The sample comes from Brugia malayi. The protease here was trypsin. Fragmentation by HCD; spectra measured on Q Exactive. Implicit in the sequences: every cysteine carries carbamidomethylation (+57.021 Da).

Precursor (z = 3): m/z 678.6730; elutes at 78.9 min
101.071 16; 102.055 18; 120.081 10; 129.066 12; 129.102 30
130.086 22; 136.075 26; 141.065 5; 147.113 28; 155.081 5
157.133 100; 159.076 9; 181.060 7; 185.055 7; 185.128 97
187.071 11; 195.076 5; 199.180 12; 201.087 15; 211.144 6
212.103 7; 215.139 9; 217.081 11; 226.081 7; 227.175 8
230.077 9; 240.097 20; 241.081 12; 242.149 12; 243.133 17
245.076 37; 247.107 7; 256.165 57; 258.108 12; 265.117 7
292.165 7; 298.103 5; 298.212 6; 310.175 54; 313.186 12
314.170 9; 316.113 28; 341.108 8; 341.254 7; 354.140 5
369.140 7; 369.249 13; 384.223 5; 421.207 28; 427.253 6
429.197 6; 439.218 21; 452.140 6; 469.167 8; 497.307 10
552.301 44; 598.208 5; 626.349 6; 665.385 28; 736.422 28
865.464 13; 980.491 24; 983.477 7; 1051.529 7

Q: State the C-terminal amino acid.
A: Lysine (K).

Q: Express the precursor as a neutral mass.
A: Taking the proton mass 1.00728 off the m/z and then multiplying by 3 gives 2032.997 Da.

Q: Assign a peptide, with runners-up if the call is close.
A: ALALQEQNDADEAIIEYK
Confidence: 99%

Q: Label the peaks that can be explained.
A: 147.113 is y_1 +K; 310.175 is y_2 +Y; 439.218 is y_3 +E; 552.301 is y_4 +I; 665.385 is y_5 +I; 736.422 is y_6 +A; 865.464 is y_7 +E; 980.491 is y_8 +D; 1051.529 is y_9 +A; 185.128 is b_2 +AL; 256.165 is b_3 +A; 369.249 is b_4 +L; 497.307 is b_5 +Q; 626.349 is b_6 +E; 983.477 is b_9 +QND; 129.102 is y_1-H2O; 130.086 is y_1-NH3; 292.165 is y_2-H2O; 421.207 is y_3-H2O; 157.133 is a_2; 341.254 is a_4; 159.076 is int. DA-CO; 187.071 is int. DA; 199.180 is int. II-CO; 201.087 is int. EA; 215.139 is int. IE-CO; 217.081 is int. DE-CO; 227.175 is int. II; 230.077 is int. ND; 240.097 is int. QE-H2O; 242.149 is int. LQ; 243.133 is int. IE; 245.076 is int. DE; 258.108 is int. QE; 298.103 is int. ADE-H2O; 298.212 is int. LAL; 313.186 is int. ALQ; 314.170 is int. EAI; 316.113 is int. ADE; 427.253 is int. EAII; 429.197 is int. DEAI; 101.071 is immonium Q; 102.055 is immonium E; 136.075 is immonium Y

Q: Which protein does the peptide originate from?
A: peptidylprolyl isomerase (Bma-fkb-6, A0A1U7F428), residues 345 to 362.

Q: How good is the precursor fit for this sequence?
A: Error in ppm: +0.9 (calculated m/z 678.6724).